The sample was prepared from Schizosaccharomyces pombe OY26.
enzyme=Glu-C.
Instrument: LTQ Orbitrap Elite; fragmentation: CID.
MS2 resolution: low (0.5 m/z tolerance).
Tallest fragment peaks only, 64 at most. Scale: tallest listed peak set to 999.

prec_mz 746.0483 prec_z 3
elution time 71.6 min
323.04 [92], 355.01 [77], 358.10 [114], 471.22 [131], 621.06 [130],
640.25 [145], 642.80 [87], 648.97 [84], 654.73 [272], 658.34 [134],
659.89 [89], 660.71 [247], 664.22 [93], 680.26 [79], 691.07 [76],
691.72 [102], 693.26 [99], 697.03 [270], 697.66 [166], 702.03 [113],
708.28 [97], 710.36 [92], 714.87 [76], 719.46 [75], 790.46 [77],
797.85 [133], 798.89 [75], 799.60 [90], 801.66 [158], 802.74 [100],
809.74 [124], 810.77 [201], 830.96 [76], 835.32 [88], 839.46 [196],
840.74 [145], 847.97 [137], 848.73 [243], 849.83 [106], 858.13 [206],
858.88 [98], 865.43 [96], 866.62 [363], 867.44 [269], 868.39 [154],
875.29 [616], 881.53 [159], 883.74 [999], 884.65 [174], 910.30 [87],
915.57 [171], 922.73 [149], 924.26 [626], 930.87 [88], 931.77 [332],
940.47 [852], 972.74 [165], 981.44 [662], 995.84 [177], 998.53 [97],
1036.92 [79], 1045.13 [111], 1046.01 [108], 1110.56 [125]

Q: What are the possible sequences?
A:
1. DNQLATNKLKNQLDHLNQE | 0.99

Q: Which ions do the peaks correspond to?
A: b(3)+ (358.10), b(4)+ (471.22), b(11)++ (621.06), y(5)+ (640.25), y(14)++ (847.97), y(15)++ (883.74), b(16)++ (924.26), y(16)++ (940.47), b(17)++ (981.44), b(9)+ (998.53), b(18)++ (1045.13), y(9)+ (1110.56)

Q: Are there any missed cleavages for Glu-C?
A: There are none.

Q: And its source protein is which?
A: Sporulation-specific protein 15 (spo15, Q10411), residues 1387 to 1405.

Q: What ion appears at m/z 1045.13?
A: m/z 1045.13 represents b(18)++, namely the first 18 residues (DNQLATNKLKNQLDHLNQ), charge 2+.